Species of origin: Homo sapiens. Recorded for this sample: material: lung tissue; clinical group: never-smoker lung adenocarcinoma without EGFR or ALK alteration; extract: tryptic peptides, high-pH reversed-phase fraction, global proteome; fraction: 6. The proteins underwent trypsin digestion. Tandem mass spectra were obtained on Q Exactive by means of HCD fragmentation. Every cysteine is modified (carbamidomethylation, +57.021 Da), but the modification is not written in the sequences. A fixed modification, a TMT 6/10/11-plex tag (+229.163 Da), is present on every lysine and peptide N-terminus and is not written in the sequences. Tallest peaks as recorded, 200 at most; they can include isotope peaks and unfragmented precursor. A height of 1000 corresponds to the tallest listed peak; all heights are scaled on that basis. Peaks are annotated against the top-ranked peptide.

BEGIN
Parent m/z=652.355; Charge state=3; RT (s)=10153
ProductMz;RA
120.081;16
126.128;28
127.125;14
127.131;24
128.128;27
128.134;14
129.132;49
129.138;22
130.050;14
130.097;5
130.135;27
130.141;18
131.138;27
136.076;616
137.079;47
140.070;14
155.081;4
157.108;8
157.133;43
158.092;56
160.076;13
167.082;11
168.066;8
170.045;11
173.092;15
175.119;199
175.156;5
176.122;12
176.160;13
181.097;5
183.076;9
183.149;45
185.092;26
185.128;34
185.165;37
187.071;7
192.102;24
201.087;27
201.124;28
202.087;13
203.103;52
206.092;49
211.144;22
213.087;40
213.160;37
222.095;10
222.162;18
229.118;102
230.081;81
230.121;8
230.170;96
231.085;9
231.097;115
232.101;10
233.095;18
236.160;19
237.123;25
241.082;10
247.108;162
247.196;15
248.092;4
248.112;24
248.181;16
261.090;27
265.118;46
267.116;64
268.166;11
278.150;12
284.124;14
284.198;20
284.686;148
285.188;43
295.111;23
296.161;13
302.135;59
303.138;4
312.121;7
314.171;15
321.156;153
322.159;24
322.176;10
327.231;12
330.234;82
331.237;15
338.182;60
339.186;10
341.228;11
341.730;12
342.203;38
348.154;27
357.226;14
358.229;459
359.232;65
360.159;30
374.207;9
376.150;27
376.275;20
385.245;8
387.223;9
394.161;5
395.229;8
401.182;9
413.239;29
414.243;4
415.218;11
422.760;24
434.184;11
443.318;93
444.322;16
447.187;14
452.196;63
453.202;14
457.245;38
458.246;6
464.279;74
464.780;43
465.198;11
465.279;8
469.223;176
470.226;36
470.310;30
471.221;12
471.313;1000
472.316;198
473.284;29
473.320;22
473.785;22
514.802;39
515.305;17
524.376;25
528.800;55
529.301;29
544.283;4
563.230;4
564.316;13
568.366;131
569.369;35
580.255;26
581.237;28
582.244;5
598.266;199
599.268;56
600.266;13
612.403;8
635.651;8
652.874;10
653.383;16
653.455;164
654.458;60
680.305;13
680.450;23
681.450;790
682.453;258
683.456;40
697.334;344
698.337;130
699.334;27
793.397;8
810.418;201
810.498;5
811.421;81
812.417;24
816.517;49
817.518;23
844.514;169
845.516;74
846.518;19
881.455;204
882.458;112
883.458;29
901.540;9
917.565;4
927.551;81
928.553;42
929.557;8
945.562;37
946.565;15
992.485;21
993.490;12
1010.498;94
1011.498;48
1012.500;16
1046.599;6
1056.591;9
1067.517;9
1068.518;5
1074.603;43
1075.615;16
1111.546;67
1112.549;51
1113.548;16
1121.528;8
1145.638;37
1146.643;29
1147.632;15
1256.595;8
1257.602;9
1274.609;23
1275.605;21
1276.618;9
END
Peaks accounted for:
175.119,y1 +R
338.182,y2 +Y
469.223,y3 +M
598.266,y4 +E
697.334,y5 +V
810.418,y6 +I
881.455,y7 +A
1010.498,y8 +E
1111.546,y9 +T
1274.609,y10 +Y
358.229,b1 +Q
471.313,b2 +L
568.366,b3 +P
681.450,b4 +I
844.514,b5 +Y
945.562,b6 +T
1074.603,b7 +E
1145.638,b8 +A
157.108,y1-H2O
158.092,y1-NH3
321.156,y2-NH3
452.196,y3-NH3
580.255,y4-H2O
581.237,y4-NH3
680.305,y5-NH3
793.397,y6-NH3
992.485,y8-H2O
1256.595,y10-H2O
927.551,b6-H2O
1056.591,b7-H2O
330.234,a1
443.318,a2
653.455,a4
816.517,a5
917.565,a6
157.133,internal-AI-CO
173.092,internal-EA-CO
183.076,internal-EA-H2O
183.149,internal-LP-CO
185.128,internal-AI
185.165,internal-IV-CO
201.087,internal-EA
201.124,internal-VE-CO
203.103,internal-TE-CO
211.144,internal-LP
213.087,internal-TE-H2O
213.160,internal-IV
229.118,internal-VE
231.097,internal-TE
233.095,internal-EM-CO
237.123,internal-YT-CO
247.108,internal-YT-H2O
261.090,internal-EM
265.118,internal-YT
267.116,internal-MY-CO
284.124,internal-TEA-H2O
284.198,internal-AIV
295.111,internal-MY
296.161,internal-EAI-H2O
302.135,internal-TEA
314.171,internal-EAI
342.203,internal-IVE
360.159,internal-VEM
374.207,internal-PIY
376.150,internal-YTE-H2O
394.161,internal-YTE
413.239,internal-EAIV
415.218,internal-TEAI
465.198,internal-YTEA
136.076,imm Y
230.170,whole tag
126.128,reporter
127.125,reporter
127.131,reporter
128.128,reporter
128.134,reporter
129.132,reporter
129.138,reporter
130.135,reporter
130.141,reporter
131.138,reporter
137.079,imm Y iso1
176.122,y1 iso1
230.121,internal-VE iso1
232.101,internal-TE iso1
248.112,internal-YT-H2O iso1
303.138,internal-TEA iso1
322.159,y2-NH3 iso1
331.237,a1 iso1
339.186,y2 iso1
359.232,b1 iso1
414.243,internal-EAIV iso1
444.322,a2 iso1
453.202,y3-NH3 iso1
470.226,y3 iso1
472.316,b2 iso1
473.320,b2 iso2
569.369,b3 iso1
582.244,y4-NH3 iso1
599.268,y4 iso1
600.266,y4 iso2
654.458,a4 iso1
682.453,b4 iso1
683.456,b4 iso2
698.337,y5 iso1
699.334,y5 iso2
811.421,y6 iso1
812.417,y6 iso2
817.518,a5 iso1
845.516,b5 iso1
846.518,b5 iso2
882.458,y7 iso1
883.458,y7 iso2
928.553,b6-H2O iso1
929.557,b6-H2O iso2
946.565,b6 iso1
993.490,y8-H2O iso1
1011.498,y8 iso1
1012.500,y8 iso2
1075.615,b7 iso1
1112.549,y9 iso1
1113.548,y9 iso2
1146.643,b8 iso1
1257.602,y10-H2O iso1
1275.605,y10 iso1
1276.618,y10 iso2
Matches:
1. QLPIYTEAIVEMYR: very strong
Mods: only the fixed ones | Share of listed intensity explained: 87% | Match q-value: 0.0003 | Protein: Myosin-14 (MYH14, Q7Z406) | Position in protein: 150-163 | Taxon: Homo sapiens | Order taken from the database: none